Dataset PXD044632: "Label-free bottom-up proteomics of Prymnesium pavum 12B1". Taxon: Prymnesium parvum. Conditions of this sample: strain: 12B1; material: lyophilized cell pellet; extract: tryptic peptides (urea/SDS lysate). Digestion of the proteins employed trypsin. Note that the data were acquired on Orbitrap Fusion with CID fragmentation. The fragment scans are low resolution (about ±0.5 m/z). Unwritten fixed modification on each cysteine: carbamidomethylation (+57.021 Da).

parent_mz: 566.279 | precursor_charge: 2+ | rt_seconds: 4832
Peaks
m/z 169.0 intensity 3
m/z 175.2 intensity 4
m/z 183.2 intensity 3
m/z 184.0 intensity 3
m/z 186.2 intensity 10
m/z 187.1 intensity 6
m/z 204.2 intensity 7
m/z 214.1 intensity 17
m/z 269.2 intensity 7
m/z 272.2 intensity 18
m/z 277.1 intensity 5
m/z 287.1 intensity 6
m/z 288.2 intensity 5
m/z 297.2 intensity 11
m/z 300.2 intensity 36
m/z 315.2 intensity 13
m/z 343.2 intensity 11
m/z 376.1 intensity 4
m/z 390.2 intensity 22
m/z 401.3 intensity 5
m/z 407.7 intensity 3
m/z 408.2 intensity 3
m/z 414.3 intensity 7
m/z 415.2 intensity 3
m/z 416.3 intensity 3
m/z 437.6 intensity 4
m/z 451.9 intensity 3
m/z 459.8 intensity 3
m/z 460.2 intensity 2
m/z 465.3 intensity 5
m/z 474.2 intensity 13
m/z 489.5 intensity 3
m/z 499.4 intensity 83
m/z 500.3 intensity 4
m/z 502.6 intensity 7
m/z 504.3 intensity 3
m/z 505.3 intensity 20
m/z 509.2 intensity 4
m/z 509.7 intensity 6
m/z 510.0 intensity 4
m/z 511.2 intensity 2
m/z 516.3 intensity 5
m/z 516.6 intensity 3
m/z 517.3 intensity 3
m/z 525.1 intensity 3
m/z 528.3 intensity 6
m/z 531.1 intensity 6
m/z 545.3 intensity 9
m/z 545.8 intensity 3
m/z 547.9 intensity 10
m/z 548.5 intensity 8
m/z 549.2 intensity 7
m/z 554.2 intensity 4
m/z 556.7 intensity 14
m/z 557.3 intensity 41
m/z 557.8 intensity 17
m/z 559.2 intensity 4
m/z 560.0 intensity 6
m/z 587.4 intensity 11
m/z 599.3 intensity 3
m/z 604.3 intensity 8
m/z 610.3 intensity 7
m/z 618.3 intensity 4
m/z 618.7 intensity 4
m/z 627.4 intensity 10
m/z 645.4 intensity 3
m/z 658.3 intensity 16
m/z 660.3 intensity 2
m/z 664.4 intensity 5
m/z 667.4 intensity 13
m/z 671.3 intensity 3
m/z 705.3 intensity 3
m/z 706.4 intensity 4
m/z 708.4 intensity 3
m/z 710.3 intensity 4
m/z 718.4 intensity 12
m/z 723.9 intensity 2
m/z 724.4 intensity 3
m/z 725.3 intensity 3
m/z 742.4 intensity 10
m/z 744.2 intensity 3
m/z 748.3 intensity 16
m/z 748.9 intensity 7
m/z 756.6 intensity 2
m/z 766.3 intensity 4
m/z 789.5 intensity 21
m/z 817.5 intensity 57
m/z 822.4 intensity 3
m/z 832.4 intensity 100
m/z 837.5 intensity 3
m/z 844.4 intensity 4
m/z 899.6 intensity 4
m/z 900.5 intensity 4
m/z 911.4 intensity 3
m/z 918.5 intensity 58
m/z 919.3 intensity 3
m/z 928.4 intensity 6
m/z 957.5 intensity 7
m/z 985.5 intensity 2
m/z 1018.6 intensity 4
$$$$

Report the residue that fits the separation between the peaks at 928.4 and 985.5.
Measured gap 57.1 versus residue mass 57.0: a match to glycine (G).

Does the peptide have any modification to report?
No modifications to list.

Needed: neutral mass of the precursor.
1130.543 Da, found by subtracting 1.00728 from the m/z and multiplying the difference by 2.

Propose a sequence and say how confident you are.
LWNNVDWGK
Confidence: almost certain, 99%

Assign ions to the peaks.
y(2)-H2O: 186.2
y(2): 204.2
a(2): 272.2
b(2): 300.2
y(3): 390.2
b(3): 414.3
b(3) iso1: 415.2
y(4): 505.3
b(4): 528.3
p-H2O++: 557.3
y(5)-NH3: 587.4
y(5): 604.3
b(5): 627.4
y(6): 718.4
b(6)-H2O: 724.4
b(6): 742.4
y(7): 832.4
b(7)-NH3: 911.4
b(7): 928.4
b(8): 985.5
y(8): 1018.6